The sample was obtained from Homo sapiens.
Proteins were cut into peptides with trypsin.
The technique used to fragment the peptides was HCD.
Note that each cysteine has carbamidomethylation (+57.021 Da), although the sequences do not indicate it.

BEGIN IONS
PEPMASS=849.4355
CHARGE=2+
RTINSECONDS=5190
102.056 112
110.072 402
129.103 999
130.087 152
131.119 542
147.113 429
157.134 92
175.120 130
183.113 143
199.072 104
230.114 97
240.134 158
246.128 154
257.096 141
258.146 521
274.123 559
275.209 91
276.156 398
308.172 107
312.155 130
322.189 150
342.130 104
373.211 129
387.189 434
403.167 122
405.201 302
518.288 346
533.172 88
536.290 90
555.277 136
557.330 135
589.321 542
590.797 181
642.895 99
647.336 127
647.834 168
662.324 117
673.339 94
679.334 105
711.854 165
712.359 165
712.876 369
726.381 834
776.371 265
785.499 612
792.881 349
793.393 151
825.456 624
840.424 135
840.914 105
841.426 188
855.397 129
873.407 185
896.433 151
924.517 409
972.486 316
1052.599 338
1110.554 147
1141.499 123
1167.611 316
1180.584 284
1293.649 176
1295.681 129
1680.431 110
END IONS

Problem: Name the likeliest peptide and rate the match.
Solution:
- LCEQDKVVHALEEK (near certain, 99%)

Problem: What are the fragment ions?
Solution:
mz,ion
147.113,y1
276.156,y2
405.201,y3
518.288,y4
589.321,y5
726.381,y6
825.456,y7
924.517,y8
1052.599,y9
1295.681,y11
712.876,y12^2
792.881,y13^2
274.123,b2
403.167,b3
873.407,b7
972.486,b8
555.277,b9^2
1180.584,b10
590.797,b10^2
1293.649,b11
647.336,b11^2
711.854,b12^2
776.371,b13^2
129.103,y1-H2O
130.087,y1-NH3
258.146,y2-H2O
387.189,y3-H2O
855.397,b7-H2O
246.128,a2
840.424,parent-H2O^2
840.914,parent-NH3^2
308.172,internal VHA
322.189,internal HAL
533.172,internal CEQD
102.056,E immonium
110.072,H immonium
647.834,b11^2 isotope
712.359,b12^2 isotope

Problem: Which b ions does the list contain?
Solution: b2, b3, b7, b8, b9, b10, b11, b12 and b13.